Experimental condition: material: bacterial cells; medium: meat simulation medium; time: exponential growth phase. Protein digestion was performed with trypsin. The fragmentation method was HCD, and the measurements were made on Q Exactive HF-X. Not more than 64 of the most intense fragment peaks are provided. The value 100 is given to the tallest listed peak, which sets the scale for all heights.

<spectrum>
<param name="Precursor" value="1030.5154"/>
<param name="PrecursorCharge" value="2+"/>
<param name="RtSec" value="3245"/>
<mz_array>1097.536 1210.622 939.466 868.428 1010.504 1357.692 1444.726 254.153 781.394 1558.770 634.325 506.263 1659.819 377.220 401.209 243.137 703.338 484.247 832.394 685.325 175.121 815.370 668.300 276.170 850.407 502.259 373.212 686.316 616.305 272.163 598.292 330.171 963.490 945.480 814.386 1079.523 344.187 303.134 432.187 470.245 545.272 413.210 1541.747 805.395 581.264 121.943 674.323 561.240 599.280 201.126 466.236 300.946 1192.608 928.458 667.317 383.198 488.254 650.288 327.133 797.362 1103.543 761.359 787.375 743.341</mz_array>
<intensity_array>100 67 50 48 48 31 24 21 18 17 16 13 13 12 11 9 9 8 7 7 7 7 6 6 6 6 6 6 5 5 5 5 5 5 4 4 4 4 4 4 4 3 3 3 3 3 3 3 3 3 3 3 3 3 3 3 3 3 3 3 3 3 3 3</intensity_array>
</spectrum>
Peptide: ASLETNSFLSAASFQETTR
Confidence: high, 99%
Also possible: none
Modifications: none | Chemical formula: C88H138N24O33 | Monoisotopic mass: 2058.9858 Da | Explained intensity: 88% | Bonds covered: 16 of 18 | Order not fixed by the main ion series: A1-L3
Marked peaks: 1097.536 is y10; 1210.622 is y11; 939.466 is y8; 868.428 is y7; 1010.504 is y9; 1357.692 is y12; 1444.726 is y13; 254.153 is b3-H2O; 781.394 is y6; 1558.770 is y14; 634.325 is y5; 506.263 is y4; 1659.819 is y15; 377.220 is y3; 401.209 is b4; 243.137 is int(LE); 703.338 is b7; 484.247 is b5-H2O; 832.394 is b8-H2O; 685.325 is b7-H2O; 175.121 is y1; 276.170 is y2; 850.407 is b8; 502.259 is b5; 373.212 is a4; 616.305 is b6; 272.163 is b3; 598.292 is b6-H2O; 330.171 is int(SLE); 963.490 is b9; 945.480 is b9-H2O; 1079.523 is y10-H2O; 344.187 is int(LET); 303.134 is int(TNS); 1541.747 is y14-NH3; 599.280 is b6-NH3; 201.126 is int(SL); 1192.608 is b12; 383.198 is b4-H2O; 488.254 is y4-H2O; 1103.543 is b11-H2O